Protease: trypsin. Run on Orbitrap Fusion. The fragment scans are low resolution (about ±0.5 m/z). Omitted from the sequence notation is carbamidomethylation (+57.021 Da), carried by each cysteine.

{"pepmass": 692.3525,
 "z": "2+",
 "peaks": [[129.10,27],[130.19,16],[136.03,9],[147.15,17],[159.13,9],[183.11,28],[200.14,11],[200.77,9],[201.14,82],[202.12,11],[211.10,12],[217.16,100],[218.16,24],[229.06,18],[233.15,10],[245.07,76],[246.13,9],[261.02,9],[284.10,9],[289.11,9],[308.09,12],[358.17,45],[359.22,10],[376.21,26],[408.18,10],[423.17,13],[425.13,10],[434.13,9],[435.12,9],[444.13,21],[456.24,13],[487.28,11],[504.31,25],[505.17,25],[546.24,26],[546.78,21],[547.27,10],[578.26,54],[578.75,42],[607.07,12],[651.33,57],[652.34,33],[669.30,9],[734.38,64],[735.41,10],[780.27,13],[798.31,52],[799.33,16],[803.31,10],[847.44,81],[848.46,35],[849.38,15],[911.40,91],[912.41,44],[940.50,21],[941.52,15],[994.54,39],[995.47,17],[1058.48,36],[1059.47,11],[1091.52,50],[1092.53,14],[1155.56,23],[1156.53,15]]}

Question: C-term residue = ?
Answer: Lysine, K.

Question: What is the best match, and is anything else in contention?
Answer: {"EVPFLM[Oxidation]FQSAAK": "almost certain"}

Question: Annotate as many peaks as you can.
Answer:
| m/z | ion |
|---|---|
| 911.40 | y8 |
| 201.14 | a2 |
| 651.33 | y6 |
| 578.26 | y10 2+ |
| 798.31 | y7 |
| 358.17 | y4-H2O |
| 912.41 | y8 M+1 |
| 1058.48 | y9 |
| 129.10 | y1-H2O |
| 376.21 | y4 |
| 504.31 | y5 |
| 218.16 | y2 |
| 1155.56 | y10 |
| 229.06 | b2 |
| 147.15 | y1 |
| 799.33 | y7 M+1 |
| 1156.53 | y10 M+1 |
| 456.24 | y8 2+ |
| 211.10 | b2-H2O |
| 308.09 | b3-H2O |
| 1059.47 | y9 M+1 |
| 487.28 | y5-NH3 |
| 200.14 | y2-H2O |
| 289.11 | y3 |